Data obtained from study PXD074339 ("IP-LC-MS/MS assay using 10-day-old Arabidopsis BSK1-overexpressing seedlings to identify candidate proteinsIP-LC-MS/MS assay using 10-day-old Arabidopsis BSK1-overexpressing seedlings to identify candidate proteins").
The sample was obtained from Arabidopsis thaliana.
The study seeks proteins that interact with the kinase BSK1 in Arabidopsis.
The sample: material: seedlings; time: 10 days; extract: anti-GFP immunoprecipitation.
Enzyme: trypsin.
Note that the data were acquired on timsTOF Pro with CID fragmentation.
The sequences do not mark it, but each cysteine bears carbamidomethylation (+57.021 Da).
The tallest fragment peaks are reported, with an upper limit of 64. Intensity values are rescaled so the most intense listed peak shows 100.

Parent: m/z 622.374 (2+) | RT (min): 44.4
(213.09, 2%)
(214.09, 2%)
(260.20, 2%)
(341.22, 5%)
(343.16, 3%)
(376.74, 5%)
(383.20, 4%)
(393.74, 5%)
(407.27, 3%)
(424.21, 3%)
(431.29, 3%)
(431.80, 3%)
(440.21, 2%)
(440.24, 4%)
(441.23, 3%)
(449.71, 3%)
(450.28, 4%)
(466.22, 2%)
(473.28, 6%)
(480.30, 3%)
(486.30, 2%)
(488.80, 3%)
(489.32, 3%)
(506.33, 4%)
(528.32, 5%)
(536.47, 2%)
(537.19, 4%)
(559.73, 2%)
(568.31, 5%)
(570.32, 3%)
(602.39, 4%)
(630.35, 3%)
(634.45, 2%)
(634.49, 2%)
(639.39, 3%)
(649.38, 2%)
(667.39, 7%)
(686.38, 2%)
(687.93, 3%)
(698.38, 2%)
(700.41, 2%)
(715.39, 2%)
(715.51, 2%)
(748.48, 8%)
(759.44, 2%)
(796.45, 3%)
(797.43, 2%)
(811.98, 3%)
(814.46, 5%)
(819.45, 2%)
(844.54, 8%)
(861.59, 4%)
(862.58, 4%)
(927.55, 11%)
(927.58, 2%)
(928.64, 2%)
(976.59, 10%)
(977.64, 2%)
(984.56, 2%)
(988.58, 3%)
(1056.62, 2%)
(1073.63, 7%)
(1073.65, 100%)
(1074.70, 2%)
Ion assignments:
260.20 → y2 +IK
407.27 → y3 +F
506.33 → y4 +V
748.48 → y6 +NK
431.29 → y7^2 +I
976.59 → y8 +D
488.80 → y8^2
1073.63 → y9 +P
984.56 → b9
489.32 → y4-NH3
844.54 → y7-NH3
1056.62 → y9-NH3
528.32 → y9-H2O^2
Suggested sequence: GIPDINKVFIK (99%)
Modified residues: none; Molecular formula: C59H98N14O15; Calculated mass: 1242.7336 Da; Explained intensity: 19%; Order taken from the database: G1-I2, N6-K7, I10-K11